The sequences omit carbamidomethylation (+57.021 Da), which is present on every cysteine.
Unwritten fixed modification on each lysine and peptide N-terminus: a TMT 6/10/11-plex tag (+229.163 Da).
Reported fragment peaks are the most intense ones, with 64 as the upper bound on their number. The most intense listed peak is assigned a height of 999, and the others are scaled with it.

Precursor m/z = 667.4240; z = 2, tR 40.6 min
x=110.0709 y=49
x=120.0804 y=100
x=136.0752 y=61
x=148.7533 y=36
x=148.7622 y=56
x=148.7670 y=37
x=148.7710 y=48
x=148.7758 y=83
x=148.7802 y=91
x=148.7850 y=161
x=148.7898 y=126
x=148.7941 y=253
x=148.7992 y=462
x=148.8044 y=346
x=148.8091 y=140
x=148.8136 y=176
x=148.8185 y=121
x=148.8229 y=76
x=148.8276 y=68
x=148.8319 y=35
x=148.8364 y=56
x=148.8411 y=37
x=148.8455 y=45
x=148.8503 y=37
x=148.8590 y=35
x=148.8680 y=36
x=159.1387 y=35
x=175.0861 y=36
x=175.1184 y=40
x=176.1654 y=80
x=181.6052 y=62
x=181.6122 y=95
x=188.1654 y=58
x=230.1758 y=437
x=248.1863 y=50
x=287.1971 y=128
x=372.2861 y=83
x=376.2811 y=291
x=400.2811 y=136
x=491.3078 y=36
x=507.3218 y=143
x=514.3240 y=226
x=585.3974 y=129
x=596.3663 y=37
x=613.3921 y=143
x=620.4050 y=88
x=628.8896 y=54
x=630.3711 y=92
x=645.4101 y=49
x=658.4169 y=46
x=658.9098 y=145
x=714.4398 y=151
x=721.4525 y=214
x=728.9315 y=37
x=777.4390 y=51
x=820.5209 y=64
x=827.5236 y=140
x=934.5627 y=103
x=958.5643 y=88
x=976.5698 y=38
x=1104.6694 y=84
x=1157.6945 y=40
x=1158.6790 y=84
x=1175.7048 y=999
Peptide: GLNVTIMK
ID confidence: confident, 99%
Not ruled out: none in contention
Modifications: only the fixed ones
Monoisotopic mass: 1332.8205 Da
Explained intensity: 31%
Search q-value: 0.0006
Protein match: CTP synthase (pyrG, P0A7E7)
Protein positions: 33-40
Measured neutral mass: 1332.833 Da
Order not fixed by the main ion series: none
Annotation:
x=110.0709 y=49 none
x=120.0804 y=100 none
x=136.0752 y=61 none
x=148.7533 y=36 none
x=148.7622 y=56 none
x=148.7670 y=37 none
x=148.7710 y=48 none
x=148.7758 y=83 none
x=148.7802 y=91 none
x=148.7850 y=161 none
x=148.7898 y=126 none
x=148.7941 y=253 none
x=148.7992 y=462 none
x=148.8044 y=346 none
x=148.8091 y=140 none
x=148.8136 y=176 none
x=148.8185 y=121 none
x=148.8229 y=76 none
x=148.8276 y=68 none
x=148.8319 y=35 none
x=148.8364 y=56 none
x=148.8411 y=37 none
x=148.8455 y=45 none
x=148.8503 y=37 none
x=148.8590 y=35 none
x=148.8680 y=36 none
x=159.1387 y=35 none
x=175.0861 y=36 none
x=175.1184 y=40 none
x=176.1654 y=80 none
x=181.6052 y=62 none
x=181.6122 y=95 none
x=188.1654 y=58 none
x=230.1758 y=437 none
x=248.1863 y=50 none
x=287.1971 y=128 b1+
x=372.2861 y=83 a2+
x=376.2811 y=291 y1+
x=400.2811 y=136 b2+
x=491.3078 y=36 none
x=507.3218 y=143 y2+
x=514.3240 y=226 b3+
x=585.3974 y=129 a4+
x=596.3663 y=37 b4-NH3+
x=613.3921 y=143 b4+
x=620.4050 y=88 y3+
x=628.8896 y=54 none
x=630.3711 y=92 none
x=645.4101 y=49 none
x=658.4169 y=46 precursor-H2O++
x=658.9098 y=145 precursor-NH3++
x=714.4398 y=151 b5+
x=721.4525 y=214 y4+
x=728.9315 y=37 none
x=777.4390 y=51 none
x=820.5209 y=64 y5+
x=827.5236 y=140 b6+
x=934.5627 y=103 y6+
x=958.5643 y=88 b7+
x=976.5698 y=38 none
x=1104.6694 y=84 none
x=1157.6945 y=40 none
x=1158.6790 y=84 none
x=1175.7048 y=999 none

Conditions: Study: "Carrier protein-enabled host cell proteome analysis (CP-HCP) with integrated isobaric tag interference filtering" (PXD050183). Sample origin: Escherichia coli. Conditions of this sample: strain: DH5-alpha; material: cell lysate digest; medium: LB broth. Peptides were generated by digestion with trypsin. Instrument: Orbitrap Fusion, HCD.